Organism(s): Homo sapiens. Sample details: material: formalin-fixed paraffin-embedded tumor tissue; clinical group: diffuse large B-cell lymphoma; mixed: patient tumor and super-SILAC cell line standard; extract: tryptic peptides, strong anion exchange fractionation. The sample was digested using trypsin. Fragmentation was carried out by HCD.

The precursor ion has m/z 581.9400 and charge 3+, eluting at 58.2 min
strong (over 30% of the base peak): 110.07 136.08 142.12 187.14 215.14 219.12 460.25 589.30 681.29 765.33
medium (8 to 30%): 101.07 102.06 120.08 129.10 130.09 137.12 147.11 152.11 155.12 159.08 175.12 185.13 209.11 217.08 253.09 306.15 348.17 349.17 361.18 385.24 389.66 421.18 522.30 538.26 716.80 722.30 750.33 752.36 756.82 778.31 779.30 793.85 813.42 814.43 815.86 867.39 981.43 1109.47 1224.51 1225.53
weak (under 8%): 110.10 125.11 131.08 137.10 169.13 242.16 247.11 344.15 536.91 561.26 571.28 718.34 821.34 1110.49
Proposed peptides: {"ITPAHDQNDYEVGQ(deam)R": "near certain"}
Modifications: deamidation on Q14 | Theoretical neutral mass: 1742.7860 Da | Error: +7.0 ppm | Backbone bonds with an ion: 13 of 14 | From protein: Valine--tRNA ligase (VARS1, P26640) | Location: 592-606 | Organism: Homo sapiens | Observed mass: 1742.798 Da
Assigned peaks: y(13)++ at 765.33; a(2) at 187.14; immonium H at 110.07; b(2) at 215.14; immonium Y at 136.08; y(11)++ at 681.29; y(4) at 460.25; y(5) at 589.30; y(3) at 361.18; y(1) at 175.12; immonium E at 102.06; y(10) at 1224.51; y(6) at 752.36; internal PAHD at 421.18; y(14)++ at 815.86; y(9) at 1109.47; y(12)++ at 716.80; y(8) at 981.43; y(13)-NH3++ at 756.82; internal HD at 253.09; immonium Q at 101.07; internal PAH at 306.15; y(7) at 867.39; internal AH at 209.11; y(3)-NH3 at 344.15; y(5)-H2O at 571.28